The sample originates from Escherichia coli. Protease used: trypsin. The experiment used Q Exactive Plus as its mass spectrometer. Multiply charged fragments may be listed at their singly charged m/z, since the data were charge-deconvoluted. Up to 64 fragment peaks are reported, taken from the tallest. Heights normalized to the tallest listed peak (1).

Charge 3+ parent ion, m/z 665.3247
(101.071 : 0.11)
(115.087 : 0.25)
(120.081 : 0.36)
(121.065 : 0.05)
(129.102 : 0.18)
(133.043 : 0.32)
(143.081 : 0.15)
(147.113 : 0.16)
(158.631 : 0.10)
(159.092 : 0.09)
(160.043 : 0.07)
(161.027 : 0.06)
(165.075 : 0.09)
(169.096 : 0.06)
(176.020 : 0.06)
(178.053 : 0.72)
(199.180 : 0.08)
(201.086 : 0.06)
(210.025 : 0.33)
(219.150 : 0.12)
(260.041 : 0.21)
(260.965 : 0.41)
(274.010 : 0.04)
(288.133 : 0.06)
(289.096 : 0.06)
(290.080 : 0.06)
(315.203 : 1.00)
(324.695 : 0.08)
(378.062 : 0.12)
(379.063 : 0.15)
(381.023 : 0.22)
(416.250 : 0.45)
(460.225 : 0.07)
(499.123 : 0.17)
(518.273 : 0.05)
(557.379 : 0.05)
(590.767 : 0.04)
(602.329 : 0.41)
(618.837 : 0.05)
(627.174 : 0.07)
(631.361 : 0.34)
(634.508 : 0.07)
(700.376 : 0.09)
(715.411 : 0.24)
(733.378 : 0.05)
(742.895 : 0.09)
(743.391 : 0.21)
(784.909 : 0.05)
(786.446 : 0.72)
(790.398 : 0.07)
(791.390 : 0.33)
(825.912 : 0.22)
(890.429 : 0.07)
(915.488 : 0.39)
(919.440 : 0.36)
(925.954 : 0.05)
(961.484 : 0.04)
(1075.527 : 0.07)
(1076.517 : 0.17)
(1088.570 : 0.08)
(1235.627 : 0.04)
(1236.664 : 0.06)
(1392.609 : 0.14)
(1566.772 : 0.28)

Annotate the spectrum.
147.113 y_1; 315.203 y_3; 416.250 y_4; 602.329 y_5; 715.411 y_6; 786.446 y_7; 915.488 y_8; 1075.527 y_9; 518.273 b_4; 631.361 b_5; 791.390 b_6; 919.440 b_7; 460.225 b_7^2; 129.102 y_1-H2O; 219.150 a_2; 169.096 int PA; 201.086 int EA; 288.133 int WT; 289.096 int C(+57.02)Q; 290.080 int C(+57.02)E; 101.071 immonium Q; 120.081 immonium F; 133.043 immonium C(cam); 159.092 immonium W

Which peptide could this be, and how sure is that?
{"FVRDIC(+57.02)QC(+57.02)EALWTPAK": 0.99}

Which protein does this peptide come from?
GMP synthase [glutamine-hydrolyzing] (guaA, P64295), residues 197 to 212.